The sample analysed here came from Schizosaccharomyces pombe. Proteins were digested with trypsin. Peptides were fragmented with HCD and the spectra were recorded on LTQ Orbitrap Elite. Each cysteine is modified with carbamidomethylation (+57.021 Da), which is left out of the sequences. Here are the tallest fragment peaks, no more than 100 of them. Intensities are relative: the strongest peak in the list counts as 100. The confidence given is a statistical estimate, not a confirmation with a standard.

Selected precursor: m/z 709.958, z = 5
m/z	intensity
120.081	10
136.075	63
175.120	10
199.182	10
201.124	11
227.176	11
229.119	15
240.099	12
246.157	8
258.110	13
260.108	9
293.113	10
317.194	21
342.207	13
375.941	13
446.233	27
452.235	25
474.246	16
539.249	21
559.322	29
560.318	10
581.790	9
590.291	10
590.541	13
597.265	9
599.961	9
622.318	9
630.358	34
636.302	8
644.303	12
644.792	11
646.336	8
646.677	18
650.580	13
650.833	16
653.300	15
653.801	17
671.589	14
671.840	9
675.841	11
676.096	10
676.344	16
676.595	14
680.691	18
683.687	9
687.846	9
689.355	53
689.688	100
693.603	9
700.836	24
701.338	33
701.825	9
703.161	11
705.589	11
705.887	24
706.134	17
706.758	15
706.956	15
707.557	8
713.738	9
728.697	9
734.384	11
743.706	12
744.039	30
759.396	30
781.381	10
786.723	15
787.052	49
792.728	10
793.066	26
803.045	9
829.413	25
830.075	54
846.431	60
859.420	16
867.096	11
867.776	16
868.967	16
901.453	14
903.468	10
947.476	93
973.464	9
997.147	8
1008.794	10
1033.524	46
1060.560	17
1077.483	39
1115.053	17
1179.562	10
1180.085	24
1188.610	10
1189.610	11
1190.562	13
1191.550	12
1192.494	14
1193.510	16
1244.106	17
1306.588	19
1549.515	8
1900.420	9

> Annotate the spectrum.
175.120 y1 +R, 246.157 y2 +A, 317.194 y3 +A, 446.233 y4 +E, 559.322 y5 +L, 630.358 y6 +A, 759.396 y7 +E, 846.431 y8 +S, 947.476 y9 +T, 474.246 y9++, 1060.560 y10 +I, 1188.610 y11 +Q, 903.468 b8, 452.235 b8++, 646.336 b17+++, 1033.524 b18++ +E, 689.355 b18+++, 1115.053 b19++ +Y, 743.706 b19+++, 1179.562 b20++ +E, 786.723 b20+++, 829.413 b21+++ +Q, 867.096 b22+++ +I, 650.833 y12-NH3++, 120.081 imm(F), 136.075 imm(Y), 689.688 b18+++ iso1, 744.039 b19+++ iso1, 1189.610 y11 iso1

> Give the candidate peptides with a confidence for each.
1) KRAGVDEFPLCIHLVSNEYEQITSEALEAAR: high

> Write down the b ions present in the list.
b8, b17, b18, b19, b20, b21 and b22.

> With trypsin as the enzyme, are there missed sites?
The chain stayed uncut after K1 and R2, which makes 2.